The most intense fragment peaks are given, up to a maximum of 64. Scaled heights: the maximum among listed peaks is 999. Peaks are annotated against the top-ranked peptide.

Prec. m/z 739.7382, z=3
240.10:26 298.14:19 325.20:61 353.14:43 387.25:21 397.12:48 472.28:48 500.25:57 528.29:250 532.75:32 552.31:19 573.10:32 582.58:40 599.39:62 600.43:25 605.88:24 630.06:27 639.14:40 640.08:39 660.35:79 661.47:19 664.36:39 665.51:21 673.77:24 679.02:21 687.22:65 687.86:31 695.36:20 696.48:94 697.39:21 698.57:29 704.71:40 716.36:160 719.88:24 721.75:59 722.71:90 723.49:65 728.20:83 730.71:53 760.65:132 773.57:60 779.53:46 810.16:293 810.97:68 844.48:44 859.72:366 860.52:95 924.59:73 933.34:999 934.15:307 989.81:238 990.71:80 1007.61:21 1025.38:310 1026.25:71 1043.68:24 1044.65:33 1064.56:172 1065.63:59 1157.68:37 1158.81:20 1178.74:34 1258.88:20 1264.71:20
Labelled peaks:
240.10: b3
353.14: b4
387.25: y7²⁺
472.28: y4
500.25: b5
528.29: b10²⁺
582.58: y10²⁺
599.39: b6
600.43: b6 iso1
605.88: b11²⁺
660.35: y6
661.47: y6 iso1
696.48: y12²⁺
698.57: b7
716.36: y19³⁺
722.71: b13²⁺
760.65: y13²⁺
773.57: y7
779.53: b14²⁺
810.16: y14²⁺
844.48: y8
859.72: y15²⁺
933.34: y16²⁺
989.81: y17²⁺
1007.61: y9
1025.38: y18²⁺
1064.56: y19-H2O²⁺
Assignment: APAIFVVQNNRYAISTPVEK (0.99)
Chemical formula: C101H161N27O29
Monoisotopic mass: 2216.1954 Da
Mass error: -1.2 ppm
Matched intensity: 67%
Backbone bonds with an ion: 14 of 19
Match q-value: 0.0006
Protein: Pyruvate dehydrogenase E1 component subunit alpha (pdhA, P21881)
Protein's organism: Bacillus subtilis
Precursor neutral mass: 2216.193 Da
Order taken from the database: S15-T16, P17-K20

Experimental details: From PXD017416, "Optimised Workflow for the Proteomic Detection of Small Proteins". The sample material stems from Bacillus subtilis subsp. subtilis str. 168. Recorded for this sample: strain: 168 trp+; material: cells (intracellular proteins); extract: Lys-C digest; method: LTQ Orbitrap Elite, CID. Fragmentation used: CID. Fragments were measured at unit resolution, so match them within 0.5 m/z.